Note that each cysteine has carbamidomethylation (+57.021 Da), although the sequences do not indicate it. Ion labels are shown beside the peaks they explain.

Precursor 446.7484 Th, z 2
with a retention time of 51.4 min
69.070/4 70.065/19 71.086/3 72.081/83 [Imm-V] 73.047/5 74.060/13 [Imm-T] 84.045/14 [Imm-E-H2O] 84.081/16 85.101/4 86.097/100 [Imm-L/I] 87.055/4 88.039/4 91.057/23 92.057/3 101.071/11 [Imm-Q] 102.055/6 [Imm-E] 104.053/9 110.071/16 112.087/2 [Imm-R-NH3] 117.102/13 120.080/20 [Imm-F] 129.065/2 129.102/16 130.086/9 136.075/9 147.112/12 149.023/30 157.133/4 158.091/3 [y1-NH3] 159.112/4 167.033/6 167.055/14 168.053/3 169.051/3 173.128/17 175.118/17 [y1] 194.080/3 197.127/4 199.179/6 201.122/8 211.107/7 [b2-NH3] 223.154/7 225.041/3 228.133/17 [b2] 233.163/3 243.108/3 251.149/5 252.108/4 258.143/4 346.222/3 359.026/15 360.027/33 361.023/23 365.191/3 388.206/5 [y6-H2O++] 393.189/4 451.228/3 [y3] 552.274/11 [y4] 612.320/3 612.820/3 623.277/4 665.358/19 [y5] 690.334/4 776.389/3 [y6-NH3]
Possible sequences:
  VQITFER	very likely
Chemical formula: C40H65N11O12; Calculated mass: 891.4814 Da; Precursor mass error: +0.9 ppm; Bonds covered: 4 of 6; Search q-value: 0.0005; Protein: Spliceosome associated factor 3, U4/U6 recycling protein (SART3, A0A671X2E6); Location: 311-317; Neutral mass: 891.482 Da; Residues whose order the peaks leave open: V1-Q2, F5-E6

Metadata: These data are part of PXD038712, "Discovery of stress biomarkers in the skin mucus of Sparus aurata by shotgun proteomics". The sample analysed here came from Sparus aurata. Sample conditions: material: skin mucus; treatment: hypoxia. Protease: trypsin. Measurements were performed with Q Exactive as the instrument.